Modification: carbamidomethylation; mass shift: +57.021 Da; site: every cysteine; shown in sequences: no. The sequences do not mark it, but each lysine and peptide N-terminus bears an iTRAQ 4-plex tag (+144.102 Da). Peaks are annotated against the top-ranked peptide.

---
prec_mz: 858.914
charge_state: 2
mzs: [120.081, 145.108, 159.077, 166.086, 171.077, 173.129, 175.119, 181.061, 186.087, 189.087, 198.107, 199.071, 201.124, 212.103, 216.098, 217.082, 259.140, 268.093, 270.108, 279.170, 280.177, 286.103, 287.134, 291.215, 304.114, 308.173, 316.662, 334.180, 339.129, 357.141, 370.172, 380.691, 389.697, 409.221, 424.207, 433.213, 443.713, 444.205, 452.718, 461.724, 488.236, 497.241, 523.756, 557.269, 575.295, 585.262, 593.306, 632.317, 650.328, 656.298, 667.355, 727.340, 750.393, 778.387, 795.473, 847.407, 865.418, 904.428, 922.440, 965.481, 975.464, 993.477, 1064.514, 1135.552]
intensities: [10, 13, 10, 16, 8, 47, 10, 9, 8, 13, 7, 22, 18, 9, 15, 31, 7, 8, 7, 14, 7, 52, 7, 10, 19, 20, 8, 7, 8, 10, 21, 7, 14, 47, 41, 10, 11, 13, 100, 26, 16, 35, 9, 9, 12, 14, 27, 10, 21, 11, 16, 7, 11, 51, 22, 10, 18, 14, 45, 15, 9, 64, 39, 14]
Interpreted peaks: {"y1": 166.086, "y2": 279.170, "b1": 308.173, "b2": 409.221, "b4": 593.306, "b5": 650.328, "b6": 778.387, "b7": 865.418, "b8": 922.440, "b9": 993.477, "b10": 1064.514, "b11": 1135.552, "b4-H2O": 575.295, "b5-H2O": 632.317, "b7-H2O": 847.407, "b8-H2O": 904.428, "b9-H2O": 975.464, "a1": 280.177, "a6": 750.393, "a9": 965.481, "internal SGA": 216.098, "internal SES-H2O": 286.103, "internal SGAA": 287.134, "internal SES": 304.114, "internal PSGQ": 370.172, "imm F": 120.081, "whole tag": 145.108}
Likeliest peptide: YTPSGQSGAAASESLF
ID confidence: very strong
Calculated mass: 1715.8124 Da
Cleavages seen: 12 of 15
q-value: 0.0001
Protein match: Fructose-bisphosphate aldolase A (Aldoa, P05064)
Location: 343-358
Protein's organism: Mus musculus
Peptide ends: one end was not made by the enzyme
Order taken from the database: P3-S4, S12-S14

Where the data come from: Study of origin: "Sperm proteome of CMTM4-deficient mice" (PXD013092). Biological source: Mus musculus. Recorded for this sample: material: sperm; itraq mix: Cmtm4 knockout and wild type. Digestion enzyme: trypsin. Data acquired on Q Exactive.